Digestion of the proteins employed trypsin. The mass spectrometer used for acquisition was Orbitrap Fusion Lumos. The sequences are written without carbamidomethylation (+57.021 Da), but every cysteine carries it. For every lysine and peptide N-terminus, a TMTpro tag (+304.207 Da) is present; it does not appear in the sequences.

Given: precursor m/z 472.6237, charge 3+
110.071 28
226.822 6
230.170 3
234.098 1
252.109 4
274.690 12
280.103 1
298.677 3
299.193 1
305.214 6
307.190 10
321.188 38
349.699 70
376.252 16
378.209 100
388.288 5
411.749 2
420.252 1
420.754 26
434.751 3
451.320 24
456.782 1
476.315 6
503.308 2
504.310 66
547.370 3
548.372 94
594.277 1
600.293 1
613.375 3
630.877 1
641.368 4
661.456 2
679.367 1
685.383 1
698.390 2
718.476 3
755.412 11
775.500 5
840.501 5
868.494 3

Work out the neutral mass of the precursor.
Taking the proton mass 1.00728 off the m/z and then multiplying by 3 gives 1414.849 Da.

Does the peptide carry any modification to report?
No reportable modification.

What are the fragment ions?
ion	m/z
b5++	378.209
y2	548.372
b4++	349.699
b2	504.310
b3++	321.188
immonium H	110.071
y1	451.320
b1	376.252
y2++	274.690
b5	755.412
whole tag	305.214
a2	476.315
a6	840.501
y5	775.500
b3	641.368
int. HGG	252.109
b6	868.494
b6++	434.751
y4	718.476
a3	613.375
y3	661.456
b4	698.390
y6++	456.782

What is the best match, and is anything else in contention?
AQHGGIPK (0.99)

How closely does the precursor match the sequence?
A theoretical m/z of 472.6253 puts the error at -3.5 ppm.